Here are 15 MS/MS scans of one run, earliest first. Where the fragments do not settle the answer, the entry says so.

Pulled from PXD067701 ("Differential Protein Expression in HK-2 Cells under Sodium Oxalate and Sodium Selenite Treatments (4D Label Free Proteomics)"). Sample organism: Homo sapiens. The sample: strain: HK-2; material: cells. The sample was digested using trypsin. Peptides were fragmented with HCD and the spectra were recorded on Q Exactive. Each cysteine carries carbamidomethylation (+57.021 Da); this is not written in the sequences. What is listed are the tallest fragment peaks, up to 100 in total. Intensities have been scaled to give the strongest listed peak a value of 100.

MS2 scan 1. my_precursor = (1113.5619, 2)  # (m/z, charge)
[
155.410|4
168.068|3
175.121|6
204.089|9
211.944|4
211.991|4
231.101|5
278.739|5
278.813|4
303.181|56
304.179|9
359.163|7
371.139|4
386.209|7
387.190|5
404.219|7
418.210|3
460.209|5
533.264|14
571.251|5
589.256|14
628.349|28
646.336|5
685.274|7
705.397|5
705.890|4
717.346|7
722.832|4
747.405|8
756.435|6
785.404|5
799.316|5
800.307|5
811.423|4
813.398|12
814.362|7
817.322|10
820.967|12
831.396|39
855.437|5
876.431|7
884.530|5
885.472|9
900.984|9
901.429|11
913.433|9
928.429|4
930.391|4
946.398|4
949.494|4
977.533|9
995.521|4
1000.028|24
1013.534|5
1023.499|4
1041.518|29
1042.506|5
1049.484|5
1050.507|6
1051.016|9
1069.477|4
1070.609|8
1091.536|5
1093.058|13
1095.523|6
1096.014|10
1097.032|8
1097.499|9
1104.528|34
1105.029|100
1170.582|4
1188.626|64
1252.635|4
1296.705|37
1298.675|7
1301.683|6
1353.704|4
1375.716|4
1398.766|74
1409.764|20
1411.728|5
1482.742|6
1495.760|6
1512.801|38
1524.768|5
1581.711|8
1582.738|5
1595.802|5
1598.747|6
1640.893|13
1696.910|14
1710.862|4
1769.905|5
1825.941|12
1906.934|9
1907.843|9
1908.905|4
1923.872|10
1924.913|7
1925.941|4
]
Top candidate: QCVENADLPEGEKKPIDQR (99%)
Modifications: only the fixed ones
Theoretical neutral mass: 2225.0746 Da
Error: +15.5 ppm
Residues the ladder does not order: Q1-E4, N5-D7, P9-E10, G11-E12, P15-I16
Identified fragments: y_1 +R (175.121), y_2 +Q (303.181), y_3 +D (418.210), y_5 +PI (628.349), y_6 +K (756.435), y_7 +K (884.530), y_9 +GE (1070.609), y_11 +PE (1296.705), y_12 +L (1409.764), y_12++ (705.397), y_15++ +NAD (855.437), b_7 (817.322), b_8 +L (930.391), b_14 (1598.747), b_3-NH3 (371.139), b_6-NH3 (685.274), b_7-H2O (799.316), b_7-NH3 (800.307), b_14-NH3 (1581.711), b_17-NH3 (1906.934), precursor-H2O++ (1104.528), precursor-NH3++ (1105.029)

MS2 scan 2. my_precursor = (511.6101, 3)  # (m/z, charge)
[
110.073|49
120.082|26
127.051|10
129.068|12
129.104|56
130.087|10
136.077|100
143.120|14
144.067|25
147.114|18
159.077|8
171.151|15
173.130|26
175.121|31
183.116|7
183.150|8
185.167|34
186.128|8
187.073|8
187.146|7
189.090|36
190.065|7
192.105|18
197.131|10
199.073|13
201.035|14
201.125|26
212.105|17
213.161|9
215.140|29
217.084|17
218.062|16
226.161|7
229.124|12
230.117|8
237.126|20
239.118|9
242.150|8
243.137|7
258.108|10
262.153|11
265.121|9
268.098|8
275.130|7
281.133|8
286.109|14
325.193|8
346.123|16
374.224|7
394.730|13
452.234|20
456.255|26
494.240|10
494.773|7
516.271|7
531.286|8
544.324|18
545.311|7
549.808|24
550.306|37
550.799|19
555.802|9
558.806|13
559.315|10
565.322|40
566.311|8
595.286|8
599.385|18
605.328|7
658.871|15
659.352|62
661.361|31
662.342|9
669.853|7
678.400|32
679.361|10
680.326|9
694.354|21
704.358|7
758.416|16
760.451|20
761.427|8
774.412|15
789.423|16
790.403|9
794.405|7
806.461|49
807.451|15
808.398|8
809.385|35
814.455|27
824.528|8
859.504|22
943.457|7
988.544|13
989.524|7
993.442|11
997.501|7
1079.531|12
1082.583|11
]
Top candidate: DTSIQEVVSRPSSK (90%)
Modifications: none
Theoretical neutral mass: 1531.7842 Da
Error: +15.8 ppm
Residues the ladder does not order: D1-T2, S3-I4, S9-S13
Identified fragments: y_1 +K (147.114), y_6 (661.361), y_8 +VV (859.504), y_9 +E (988.544), y_9++ (494.773), y_10++ +Q (558.806), y_12++ +SI (658.871), b_2 +DT (217.084), y_1-H2O (129.104), y_1-NH3 (130.087), y_10-H2O++ (549.808), b_2-H2O (199.073), a_2 (189.090)

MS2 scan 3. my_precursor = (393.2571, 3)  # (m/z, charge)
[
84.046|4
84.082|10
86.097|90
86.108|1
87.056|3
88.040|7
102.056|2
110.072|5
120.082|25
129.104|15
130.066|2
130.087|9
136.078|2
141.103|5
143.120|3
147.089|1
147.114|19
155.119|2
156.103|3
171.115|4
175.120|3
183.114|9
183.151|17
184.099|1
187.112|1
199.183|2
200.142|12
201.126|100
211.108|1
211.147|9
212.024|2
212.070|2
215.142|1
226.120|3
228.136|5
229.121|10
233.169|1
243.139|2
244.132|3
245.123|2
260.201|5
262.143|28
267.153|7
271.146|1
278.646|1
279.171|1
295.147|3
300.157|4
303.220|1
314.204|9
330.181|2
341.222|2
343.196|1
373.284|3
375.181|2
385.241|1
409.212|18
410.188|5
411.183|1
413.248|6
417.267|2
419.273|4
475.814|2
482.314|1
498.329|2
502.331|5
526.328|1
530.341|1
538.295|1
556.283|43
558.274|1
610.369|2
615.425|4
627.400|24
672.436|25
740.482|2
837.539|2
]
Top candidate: VLQQIRVPPK (65%)
Identified fragments: y_1 +K (147.114), y_3++ +PP (171.115), b_3 +VLQ (341.222), b_7 (837.539), b_7++ (419.273), y_1-H2O (129.104), y_1-NH3 (130.087), imm. Q-NH3 (84.046), imm. K-NH3 (84.082), imm. L/I (86.097)

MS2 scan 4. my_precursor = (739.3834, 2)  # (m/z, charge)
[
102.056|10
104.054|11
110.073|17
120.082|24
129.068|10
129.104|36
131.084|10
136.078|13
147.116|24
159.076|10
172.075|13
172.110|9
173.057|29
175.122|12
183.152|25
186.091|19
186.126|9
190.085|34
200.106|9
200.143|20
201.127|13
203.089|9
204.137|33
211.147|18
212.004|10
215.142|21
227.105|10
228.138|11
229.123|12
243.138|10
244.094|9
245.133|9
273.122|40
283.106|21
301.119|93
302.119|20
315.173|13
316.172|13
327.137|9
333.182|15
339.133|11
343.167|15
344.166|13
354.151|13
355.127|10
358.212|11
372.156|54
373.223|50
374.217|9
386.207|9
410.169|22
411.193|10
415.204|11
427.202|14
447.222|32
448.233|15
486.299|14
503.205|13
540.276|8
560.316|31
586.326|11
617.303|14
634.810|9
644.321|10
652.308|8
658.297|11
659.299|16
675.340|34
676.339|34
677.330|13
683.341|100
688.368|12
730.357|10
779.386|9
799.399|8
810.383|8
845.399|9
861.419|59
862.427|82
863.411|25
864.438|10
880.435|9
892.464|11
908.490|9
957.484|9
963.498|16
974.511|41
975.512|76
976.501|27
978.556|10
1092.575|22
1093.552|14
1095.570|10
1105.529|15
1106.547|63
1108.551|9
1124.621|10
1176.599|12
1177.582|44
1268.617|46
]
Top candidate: SANIEFQMALPEK (90%)
Modifications: none
Theoretical neutral mass: 1476.7283 Da
Error: +16.2 ppm
Residues the ladder does not order: S1-A2, F6-Q7, M8-A9, P11-E12
Identified fragments: y_1 +K (147.116), y_4 +LPE (486.299), y_6 +MA (688.368), y_8 +FQ (963.498), b_2 +SA (159.076), b_3 +N (273.122), b_4 +I (386.207), b_10 (1105.529), y_1-H2O (129.104), y_7-NH3 (799.399), a_2 (131.084), a_4 (358.212), precursor-H2O++ (730.357), imm. E (102.056), imm. M (104.054), imm. F (120.082)

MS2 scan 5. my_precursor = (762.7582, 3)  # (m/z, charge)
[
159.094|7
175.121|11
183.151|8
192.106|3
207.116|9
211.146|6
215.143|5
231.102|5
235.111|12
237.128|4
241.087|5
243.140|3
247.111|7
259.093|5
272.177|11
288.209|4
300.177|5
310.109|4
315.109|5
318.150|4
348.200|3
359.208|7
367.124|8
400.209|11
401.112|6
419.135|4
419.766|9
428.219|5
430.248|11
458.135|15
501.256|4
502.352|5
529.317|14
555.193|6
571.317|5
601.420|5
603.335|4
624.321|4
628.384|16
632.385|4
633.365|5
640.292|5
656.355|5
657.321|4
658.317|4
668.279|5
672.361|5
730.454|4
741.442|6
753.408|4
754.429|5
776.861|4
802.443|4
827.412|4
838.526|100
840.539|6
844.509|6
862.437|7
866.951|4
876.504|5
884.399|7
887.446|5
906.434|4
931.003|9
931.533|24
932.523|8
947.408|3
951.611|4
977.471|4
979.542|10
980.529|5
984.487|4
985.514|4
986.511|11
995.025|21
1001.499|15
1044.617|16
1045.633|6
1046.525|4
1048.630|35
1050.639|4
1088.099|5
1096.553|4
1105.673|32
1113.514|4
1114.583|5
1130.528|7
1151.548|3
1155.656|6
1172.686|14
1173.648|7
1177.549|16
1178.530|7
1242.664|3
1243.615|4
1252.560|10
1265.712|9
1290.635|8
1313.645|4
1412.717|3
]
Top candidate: KAEELTSQNIQLSNEVTLLR (99%)
Modifications: none
Theoretical neutral mass: 2285.2227 Da
Error: +13.1 ppm
Residues the ladder does not order: K1-E3, E4-L5, S7-Q8, E15-L18
Identified fragments: y_1 +R (175.121), y_2 +L (288.209), y_6 (730.454), y_7 +N (844.509), y_8 +S (931.533), y_9 +L (1044.617), y_10 +Q (1172.686), y_17++ (979.542), b_5 (571.317), b_6 +T (672.361), b_8 +SQ (887.446), b_9 +N (1001.499), b_9++ (501.256), b_10 +I (1114.583), b_11 +Q (1242.664), y_10-NH3 (1155.656), b_9-NH3 (984.487)

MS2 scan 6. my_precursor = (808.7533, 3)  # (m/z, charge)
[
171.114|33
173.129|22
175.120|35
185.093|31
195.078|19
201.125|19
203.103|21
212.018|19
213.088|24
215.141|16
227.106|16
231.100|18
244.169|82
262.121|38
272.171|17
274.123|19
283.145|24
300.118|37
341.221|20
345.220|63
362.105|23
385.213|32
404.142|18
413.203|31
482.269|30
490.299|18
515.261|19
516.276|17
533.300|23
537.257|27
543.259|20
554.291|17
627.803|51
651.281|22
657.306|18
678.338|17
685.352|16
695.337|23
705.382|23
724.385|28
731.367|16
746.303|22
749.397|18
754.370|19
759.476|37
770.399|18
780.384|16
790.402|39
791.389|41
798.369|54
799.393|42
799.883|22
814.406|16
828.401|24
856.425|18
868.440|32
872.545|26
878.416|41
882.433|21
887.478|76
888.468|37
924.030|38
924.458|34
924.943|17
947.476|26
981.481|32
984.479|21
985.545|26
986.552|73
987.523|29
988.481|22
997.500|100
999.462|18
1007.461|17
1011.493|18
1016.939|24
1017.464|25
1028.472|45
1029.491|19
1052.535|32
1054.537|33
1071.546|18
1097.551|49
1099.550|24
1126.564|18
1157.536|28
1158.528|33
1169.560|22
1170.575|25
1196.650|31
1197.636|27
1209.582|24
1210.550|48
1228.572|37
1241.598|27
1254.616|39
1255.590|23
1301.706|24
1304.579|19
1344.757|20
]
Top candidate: ETSIFSYREDPIVYEIHPTK (90%)
Modifications: none
Theoretical neutral mass: 2423.2009 Da
Error: +15.3 ppm
Residues the ladder does not order: E1-T2, S3-I4, F5-R8, E9-D10, P11-V13, E15-I16, P18-K20
Identified fragments: y_3 +PTK (345.220), y_4 +H (482.269), y_6 +EI (724.385), y_7 +Y (887.478), y_10 +PIV (1196.650), y_16++ (997.500), y_18++ +SI (1097.551), b_2 +ET (231.100), b_8 (984.479), b_10 +ED (1228.572), y_13-NH3++ (790.402), y_16-H2O++ (988.481), b_2-H2O (213.088), b_3-H2O (300.118), b_4-H2O (413.203), b_10-H2O (1210.550), a_2 (203.103), int YEIH (543.259)

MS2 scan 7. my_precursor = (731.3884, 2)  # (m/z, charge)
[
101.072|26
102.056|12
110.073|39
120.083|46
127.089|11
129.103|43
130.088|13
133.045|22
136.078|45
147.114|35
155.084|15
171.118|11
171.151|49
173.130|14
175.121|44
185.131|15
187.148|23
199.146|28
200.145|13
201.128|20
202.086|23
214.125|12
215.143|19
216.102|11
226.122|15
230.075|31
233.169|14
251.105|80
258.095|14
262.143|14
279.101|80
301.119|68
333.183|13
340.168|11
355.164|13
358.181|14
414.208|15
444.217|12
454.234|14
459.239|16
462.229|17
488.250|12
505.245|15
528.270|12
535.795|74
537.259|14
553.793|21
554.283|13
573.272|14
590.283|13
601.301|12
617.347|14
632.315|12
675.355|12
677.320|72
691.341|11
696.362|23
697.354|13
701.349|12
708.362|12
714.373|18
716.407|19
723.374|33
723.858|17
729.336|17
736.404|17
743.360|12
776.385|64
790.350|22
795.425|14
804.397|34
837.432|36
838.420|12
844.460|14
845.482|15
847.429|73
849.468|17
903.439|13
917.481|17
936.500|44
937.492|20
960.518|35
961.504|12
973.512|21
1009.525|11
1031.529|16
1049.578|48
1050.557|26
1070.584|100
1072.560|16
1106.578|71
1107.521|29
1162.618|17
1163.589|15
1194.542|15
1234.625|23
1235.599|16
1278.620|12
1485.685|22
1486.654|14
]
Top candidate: DYIPGAEVLEVEK (99%)
Modifications: none
Theoretical neutral mass: 1460.7399 Da
Error: +15.3 ppm
Residues the ladder does not order: D1-Y2, G5-A6, E7-V8, L9-E12
Identified fragments: y_1 +K (147.114), y_5 (617.347), y_7 +EV (845.482), y_9 +GA (973.512), y_10 +P (1070.584), y_10++ (535.795), b_2 +DY (279.101), y_1-H2O (129.103), y_1-NH3 (130.088), a_2 (251.105), imm. E (102.056), imm. Y (136.078)

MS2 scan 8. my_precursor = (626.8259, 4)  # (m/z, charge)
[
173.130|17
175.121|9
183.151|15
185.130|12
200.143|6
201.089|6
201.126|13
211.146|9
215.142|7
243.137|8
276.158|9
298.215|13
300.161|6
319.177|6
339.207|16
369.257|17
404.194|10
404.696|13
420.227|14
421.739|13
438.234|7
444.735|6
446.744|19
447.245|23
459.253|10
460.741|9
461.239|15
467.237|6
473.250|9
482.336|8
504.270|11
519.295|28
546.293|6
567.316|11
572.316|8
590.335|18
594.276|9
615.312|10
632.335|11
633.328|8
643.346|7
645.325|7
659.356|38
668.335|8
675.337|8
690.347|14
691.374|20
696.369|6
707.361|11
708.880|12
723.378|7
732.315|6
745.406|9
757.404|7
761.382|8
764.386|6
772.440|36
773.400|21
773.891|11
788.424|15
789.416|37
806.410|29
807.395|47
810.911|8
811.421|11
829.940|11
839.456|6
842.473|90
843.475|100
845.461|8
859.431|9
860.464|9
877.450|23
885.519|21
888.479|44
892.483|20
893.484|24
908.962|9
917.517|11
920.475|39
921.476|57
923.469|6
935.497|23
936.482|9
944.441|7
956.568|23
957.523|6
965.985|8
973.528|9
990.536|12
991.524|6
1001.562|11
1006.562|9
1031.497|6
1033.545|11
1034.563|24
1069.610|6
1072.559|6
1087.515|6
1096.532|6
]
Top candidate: ISIEMNGTLEDQLSHLKQYER (90%)
Modifications: none
Theoretical neutral mass: 2503.2377 Da
Error: +14.7 ppm
Residues the ladder does not order: I1-S2, I3-E4, G7-T8, D11-S14, H15-L16, K17-Q18, Y19-E20
Identified fragments: y_1 +R (175.121), y_3 +YE (467.237), y_5 +KQ (723.378), y_7 +HL (973.528), y_11++ (708.880), y_12++ +E (773.400), y_13++ +L (829.940), y_15++ +GT (908.962), y_16++ +N (965.985), y_17++ +M (1031.497), b_2 +IS (201.126), y_12-H2O++ (764.386), y_18-NH3++ (1087.515), a_2 (173.130)

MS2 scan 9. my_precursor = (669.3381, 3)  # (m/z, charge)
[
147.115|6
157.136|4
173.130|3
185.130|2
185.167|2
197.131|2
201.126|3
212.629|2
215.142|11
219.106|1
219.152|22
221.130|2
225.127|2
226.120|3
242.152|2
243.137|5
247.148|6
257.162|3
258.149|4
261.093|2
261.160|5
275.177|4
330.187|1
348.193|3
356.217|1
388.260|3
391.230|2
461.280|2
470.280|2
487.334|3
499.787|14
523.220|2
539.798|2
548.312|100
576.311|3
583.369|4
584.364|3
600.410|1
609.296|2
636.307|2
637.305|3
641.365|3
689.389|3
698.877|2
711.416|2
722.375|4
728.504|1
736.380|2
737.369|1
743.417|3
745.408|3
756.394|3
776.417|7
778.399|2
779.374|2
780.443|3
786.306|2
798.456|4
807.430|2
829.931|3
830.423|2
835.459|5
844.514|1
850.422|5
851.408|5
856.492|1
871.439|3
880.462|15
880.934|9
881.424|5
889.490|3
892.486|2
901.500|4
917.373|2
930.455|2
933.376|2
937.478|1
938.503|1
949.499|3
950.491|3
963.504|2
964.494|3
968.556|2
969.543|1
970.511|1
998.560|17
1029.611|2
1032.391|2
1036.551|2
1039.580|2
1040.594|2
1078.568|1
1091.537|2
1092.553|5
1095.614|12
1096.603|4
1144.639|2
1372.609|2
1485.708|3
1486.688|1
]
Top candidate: AIPDGSENGEFLSLDLGGSK (90%)
Modifications: none
Theoretical neutral mass: 2004.9640 Da
Error: +14.2 ppm
Residues the ladder does not order: A1-I2, P3-E10, G17-S19
Identified fragments: y_1 +K (147.115), y_4 +GGS (348.193), y_5 +L (461.280), y_6 +D (576.311), y_7 +L (689.389), y_8 +S (776.417), y_9 +L (889.490), y_10 +F (1036.551), b_2 +AI (185.130), a_2 (157.136)

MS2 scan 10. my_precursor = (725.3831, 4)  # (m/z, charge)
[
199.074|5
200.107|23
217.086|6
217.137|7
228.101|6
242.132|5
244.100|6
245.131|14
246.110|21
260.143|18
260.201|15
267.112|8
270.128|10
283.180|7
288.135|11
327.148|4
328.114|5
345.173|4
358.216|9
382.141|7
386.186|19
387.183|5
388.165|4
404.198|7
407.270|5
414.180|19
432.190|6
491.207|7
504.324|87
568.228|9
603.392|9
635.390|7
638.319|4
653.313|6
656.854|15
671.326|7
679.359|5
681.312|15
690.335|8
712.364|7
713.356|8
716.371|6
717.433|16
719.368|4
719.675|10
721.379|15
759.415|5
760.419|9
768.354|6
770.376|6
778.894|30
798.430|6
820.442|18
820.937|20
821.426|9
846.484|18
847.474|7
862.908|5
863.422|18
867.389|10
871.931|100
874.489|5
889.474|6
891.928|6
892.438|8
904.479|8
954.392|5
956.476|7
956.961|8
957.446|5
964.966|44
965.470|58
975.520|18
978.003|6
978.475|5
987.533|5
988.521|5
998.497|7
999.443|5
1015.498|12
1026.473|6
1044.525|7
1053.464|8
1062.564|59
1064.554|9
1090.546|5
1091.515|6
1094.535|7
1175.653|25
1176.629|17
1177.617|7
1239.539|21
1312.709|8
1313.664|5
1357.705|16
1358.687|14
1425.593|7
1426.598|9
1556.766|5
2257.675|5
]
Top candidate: DTEEVELKFPAPGKPGNYQYTVFLR (90%)
Modifications: none
Theoretical neutral mass: 2897.4600 Da
Error: +14.9 ppm
Residues the ladder does not order: D1-T2, E3-K8, P10-A11, P12-K14, P15-Y20, T21-R25
Identified fragments: y_5 (635.390), y_11 (1357.705), y_11++ (679.359), y_14++ +PGK (820.442), y_16++ +PA (904.479), y_17++ +F (978.003), b_2 +DT (217.086), b_9 (1091.515), b_2-H2O (199.074), b_3-H2O (328.114), b_18-NH3++ (978.475), y_14++ isotope (820.937)
Further peaks fit a co-eluting peptide: SGTWWDEHLSEENVPFIK (3+), giving b_3 (246.110), y_2 (260.201), y_3 (407.270), b_4 (432.190), y_4 (504.324), y_5 (603.392), y_6 (717.433), y_8 (975.520), y_13 (1556.766)

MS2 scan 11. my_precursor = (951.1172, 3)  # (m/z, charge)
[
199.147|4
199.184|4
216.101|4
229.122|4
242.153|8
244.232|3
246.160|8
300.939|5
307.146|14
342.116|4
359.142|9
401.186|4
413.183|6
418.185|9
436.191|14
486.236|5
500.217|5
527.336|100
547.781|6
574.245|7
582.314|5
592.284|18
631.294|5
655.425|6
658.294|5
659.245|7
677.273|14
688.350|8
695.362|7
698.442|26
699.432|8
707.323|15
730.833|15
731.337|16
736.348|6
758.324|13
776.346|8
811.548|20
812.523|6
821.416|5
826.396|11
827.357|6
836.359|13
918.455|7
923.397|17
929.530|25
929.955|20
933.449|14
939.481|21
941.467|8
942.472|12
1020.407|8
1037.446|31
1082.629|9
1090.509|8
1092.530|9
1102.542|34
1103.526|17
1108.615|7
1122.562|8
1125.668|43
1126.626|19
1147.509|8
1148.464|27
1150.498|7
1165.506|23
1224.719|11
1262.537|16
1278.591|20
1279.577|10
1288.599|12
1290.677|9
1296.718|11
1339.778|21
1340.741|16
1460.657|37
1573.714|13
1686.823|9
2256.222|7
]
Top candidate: VVNNDHFLYWGDIIQNSEDGVECK (99%)
Modifications: only the fixed ones
Theoretical neutral mass: 2850.2919 Da
Error: +13.3 ppm
Residues the ladder does not order: N3-F7, G11-D12, G20-V21, C23-K24
Identified fragments: y_2 +CK (307.146), y_3 +E (436.191), y_5 +GV (592.284), y_6 +D (707.323), y_7 +E (836.359), y_8 +S (923.397), y_9 +N (1037.446), y_10 +Q (1165.506), y_11 +I (1278.591), b_2 +VV (199.147), b_7 (826.396), b_8 +L (939.481), b_9 +Y (1102.542), b_10 +W (1288.599), b_12 +GD (1460.657), b_12++ (730.833), b_13 +I (1573.714), b_14 +I (1686.823), y_3-H2O (418.185), y_9-NH3 (1020.407), y_10-NH3 (1148.464), y_10-H2O++ (574.245), b_20-NH3++ (1150.498), b_12++ isotope (731.337)

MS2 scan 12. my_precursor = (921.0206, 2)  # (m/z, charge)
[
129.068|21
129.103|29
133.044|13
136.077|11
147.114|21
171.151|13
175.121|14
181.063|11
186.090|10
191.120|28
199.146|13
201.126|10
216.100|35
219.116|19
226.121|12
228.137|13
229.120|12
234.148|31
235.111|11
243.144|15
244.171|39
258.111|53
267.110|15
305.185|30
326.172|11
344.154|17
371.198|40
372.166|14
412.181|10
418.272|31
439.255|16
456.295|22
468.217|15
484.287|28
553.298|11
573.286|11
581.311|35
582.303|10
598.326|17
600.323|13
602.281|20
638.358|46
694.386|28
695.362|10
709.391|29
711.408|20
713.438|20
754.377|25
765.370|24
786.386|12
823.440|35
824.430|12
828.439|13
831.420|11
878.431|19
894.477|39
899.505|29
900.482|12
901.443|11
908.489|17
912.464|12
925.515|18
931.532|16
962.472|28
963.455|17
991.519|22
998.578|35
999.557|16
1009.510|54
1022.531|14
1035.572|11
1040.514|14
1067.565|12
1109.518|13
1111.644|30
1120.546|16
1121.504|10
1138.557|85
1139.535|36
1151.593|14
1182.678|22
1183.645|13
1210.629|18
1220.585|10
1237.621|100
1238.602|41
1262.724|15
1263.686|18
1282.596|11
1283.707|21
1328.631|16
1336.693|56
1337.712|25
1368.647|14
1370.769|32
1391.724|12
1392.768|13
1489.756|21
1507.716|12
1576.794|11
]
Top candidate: GNVSLSTAIVADLGSPLAR (90%)
Modifications: none
Theoretical neutral mass: 1840.0054 Da
Error: +11.5 ppm
Residues the ladder does not order: G1-L5, A11-D12, L13-S15, P16-A18
Identified fragments: y_1 +R (175.121), y_4 +PLA (456.295), y_7 +LGS (713.438), y_9 +AD (899.505), y_10 +V (998.578), y_11 +I (1111.644), y_12 +A (1182.678), y_13 +T (1283.707), y_14 +S (1370.769), b_10-NH3 (925.515), a_3 (243.144)

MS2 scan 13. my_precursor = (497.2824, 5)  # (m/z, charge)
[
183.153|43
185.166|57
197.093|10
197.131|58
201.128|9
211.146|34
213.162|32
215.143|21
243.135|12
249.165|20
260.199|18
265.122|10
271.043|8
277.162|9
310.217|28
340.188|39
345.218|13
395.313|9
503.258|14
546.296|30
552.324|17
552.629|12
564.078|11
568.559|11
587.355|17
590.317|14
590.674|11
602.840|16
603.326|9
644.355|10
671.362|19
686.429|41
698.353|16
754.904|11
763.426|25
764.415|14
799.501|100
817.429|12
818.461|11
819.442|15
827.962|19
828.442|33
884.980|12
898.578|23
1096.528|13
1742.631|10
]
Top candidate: VIPLEYLEAIHHLHEEWLIK (90%)
Modifications: none
Theoretical neutral mass: 2481.3420 Da
Error: +13.5 ppm
Residues the ladder does not order: V1-I2, L4-E5, Y6-E8, A9-I10, H12-L18, I19-K20
Identified fragments: y_2 +IK (260.199), y_9++ (602.840), y_10++ +H (671.362), y_12++ +AI (763.426), y_15+++ +YLE (644.355), b_2 +VI (213.162), b_3 +P (310.217), y_12-NH3++ (754.904), y_13-NH3++ (819.442), a_2 (185.166), int PLE (340.188), int PLEY (503.258)

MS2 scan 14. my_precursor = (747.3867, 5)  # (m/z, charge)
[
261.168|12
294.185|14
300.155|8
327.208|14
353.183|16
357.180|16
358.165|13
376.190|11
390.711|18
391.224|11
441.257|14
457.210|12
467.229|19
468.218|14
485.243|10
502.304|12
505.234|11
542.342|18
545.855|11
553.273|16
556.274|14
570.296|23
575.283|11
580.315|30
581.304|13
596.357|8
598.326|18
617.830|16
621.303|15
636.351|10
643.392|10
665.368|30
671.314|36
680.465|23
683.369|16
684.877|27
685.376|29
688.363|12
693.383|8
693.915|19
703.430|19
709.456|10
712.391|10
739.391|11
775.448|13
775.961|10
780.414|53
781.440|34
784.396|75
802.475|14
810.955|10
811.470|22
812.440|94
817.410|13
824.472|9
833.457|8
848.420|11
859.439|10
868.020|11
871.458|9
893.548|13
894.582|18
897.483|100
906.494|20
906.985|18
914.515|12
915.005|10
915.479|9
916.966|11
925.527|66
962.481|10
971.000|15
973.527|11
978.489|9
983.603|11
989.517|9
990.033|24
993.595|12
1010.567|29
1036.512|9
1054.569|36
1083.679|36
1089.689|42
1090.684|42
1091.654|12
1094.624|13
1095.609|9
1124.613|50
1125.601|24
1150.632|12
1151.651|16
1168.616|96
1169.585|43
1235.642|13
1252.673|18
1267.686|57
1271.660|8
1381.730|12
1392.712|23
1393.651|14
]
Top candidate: INEAFIEMATTEDAQAAVDYYTTTPALVFGKPVR (90%)
Modifications: none
Theoretical neutral mass: 3731.8393 Da
Error: +15.5 ppm
Residues the ladder does not order: I1-E3, A4-F5, I6-E7, M8-Y20, P25-V28, F29-R34
Identified fragments: y_6 (703.430), y_10 (1083.679), y_10++ (542.342), y_12++ +TT (643.392), y_13++ +T (693.915), y_14++ +Y (775.448), b_3 +INE (357.180), b_5 +AF (575.283), b_7 +IE (817.410), y_21-H2O++ (1125.601)
Further peaks fit a co-eluting peptide: INVNEIFYDLVR (2+), giving b_3 (327.208), y_4 (502.304), b_5 (570.296), y_5 (665.368), y_6 (812.440), y_7 (925.527), y_8 (1054.569), y_9 (1168.616), y_10 (1267.686), y_11 (1381.730)

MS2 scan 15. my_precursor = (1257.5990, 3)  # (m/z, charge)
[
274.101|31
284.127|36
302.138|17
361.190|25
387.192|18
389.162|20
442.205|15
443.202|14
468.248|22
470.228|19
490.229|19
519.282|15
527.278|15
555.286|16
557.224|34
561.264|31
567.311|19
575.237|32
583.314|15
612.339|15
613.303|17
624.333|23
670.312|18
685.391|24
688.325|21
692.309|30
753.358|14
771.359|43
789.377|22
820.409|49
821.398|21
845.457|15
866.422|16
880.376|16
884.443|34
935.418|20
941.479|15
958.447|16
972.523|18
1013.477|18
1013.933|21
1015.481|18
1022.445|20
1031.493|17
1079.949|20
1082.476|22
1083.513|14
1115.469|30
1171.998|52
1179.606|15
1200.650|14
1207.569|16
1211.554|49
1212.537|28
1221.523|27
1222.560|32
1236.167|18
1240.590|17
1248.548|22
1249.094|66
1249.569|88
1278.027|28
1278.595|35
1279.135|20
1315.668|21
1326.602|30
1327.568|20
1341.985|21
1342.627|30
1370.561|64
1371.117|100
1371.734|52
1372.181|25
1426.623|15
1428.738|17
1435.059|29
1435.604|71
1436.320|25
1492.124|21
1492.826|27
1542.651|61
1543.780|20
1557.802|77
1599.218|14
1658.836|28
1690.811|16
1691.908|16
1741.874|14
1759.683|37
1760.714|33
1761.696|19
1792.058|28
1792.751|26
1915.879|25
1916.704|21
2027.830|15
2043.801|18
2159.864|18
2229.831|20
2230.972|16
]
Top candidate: DSVSGELTLEGGALVLADQGVCCIDEFDKMAEADR (99%)
Modifications: only the fixed ones
Theoretical neutral mass: 3769.7121 Da
Error: +16.7 ppm
Residues the ladder does not order: D1-V3, G5-E6, L9-E10, G11-L14, Q19-V21, C22-D25, A33-R35
Identified fragments: y_3 +ADR (361.190), y_4 +E (490.229), y_5 +A (561.264), y_6 +M (692.309), y_7 +K (820.409), y_8 +D (935.418), y_9 +F (1082.476), y_10 +E (1211.554), y_14 (1759.683), y_14++ (880.376), y_17++ +QGV (1022.445), y_18++ +D (1079.949), y_19++ +A (1115.469), y_20++ +L (1171.998), y_21++ +V (1221.523), b_3 +DSV (302.138), b_4 +S (389.162), b_6 +GE (575.237), b_7 +L (688.325), b_8 +T (789.377), b_10 +LE (1031.493), b_15 (1428.738), y_17-NH3++ (1013.933), y_21-H2O++ (1212.537), y_26-NH3++ (1426.623), b_3-H2O (284.127), b_6-H2O (557.224), b_7-H2O (670.312), b_8-H2O (771.359), b_9-H2O (884.443), b_10-H2O (1013.477), int SGEL (387.192)